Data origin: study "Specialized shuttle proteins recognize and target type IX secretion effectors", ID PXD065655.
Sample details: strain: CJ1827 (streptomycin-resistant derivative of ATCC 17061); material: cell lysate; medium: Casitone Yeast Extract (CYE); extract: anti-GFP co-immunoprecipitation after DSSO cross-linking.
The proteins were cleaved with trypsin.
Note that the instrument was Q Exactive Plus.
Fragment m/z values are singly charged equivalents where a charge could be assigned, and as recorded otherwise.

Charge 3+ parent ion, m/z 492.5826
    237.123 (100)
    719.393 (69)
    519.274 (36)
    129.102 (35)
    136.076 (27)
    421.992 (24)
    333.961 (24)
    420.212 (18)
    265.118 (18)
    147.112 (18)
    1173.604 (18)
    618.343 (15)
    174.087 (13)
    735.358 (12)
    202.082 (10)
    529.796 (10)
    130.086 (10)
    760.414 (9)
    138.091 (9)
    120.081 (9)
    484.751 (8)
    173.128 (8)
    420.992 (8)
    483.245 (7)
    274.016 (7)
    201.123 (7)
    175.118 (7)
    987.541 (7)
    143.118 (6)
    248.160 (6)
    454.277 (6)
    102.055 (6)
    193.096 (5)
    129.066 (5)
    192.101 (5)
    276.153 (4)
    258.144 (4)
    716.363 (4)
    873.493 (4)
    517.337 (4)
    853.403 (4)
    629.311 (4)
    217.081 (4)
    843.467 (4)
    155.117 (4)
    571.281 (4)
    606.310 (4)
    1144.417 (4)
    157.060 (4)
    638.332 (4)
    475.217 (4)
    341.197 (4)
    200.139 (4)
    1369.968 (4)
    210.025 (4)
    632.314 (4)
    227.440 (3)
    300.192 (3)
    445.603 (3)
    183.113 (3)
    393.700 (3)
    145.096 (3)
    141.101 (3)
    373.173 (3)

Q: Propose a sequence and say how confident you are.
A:
1) NSTDANLNEIKEK (99%)

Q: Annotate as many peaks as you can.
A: 129.102 (y1-H2O), 147.112 (y1), 1173.604 (y10), 174.087 (a2), 202.082 (b2), 529.796 (y9 2+), 130.086 (y1-NH3), 760.414 (y6), 987.541 (y8), 102.055 (E immonium), 276.153 (y2), 258.144 (y2-H2O), 873.493 (y7), 517.337 (y4), 629.311 (y11-NH3 2+)

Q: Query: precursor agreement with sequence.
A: Against the calculated m/z of 492.5827, the error is -0.3 ppm.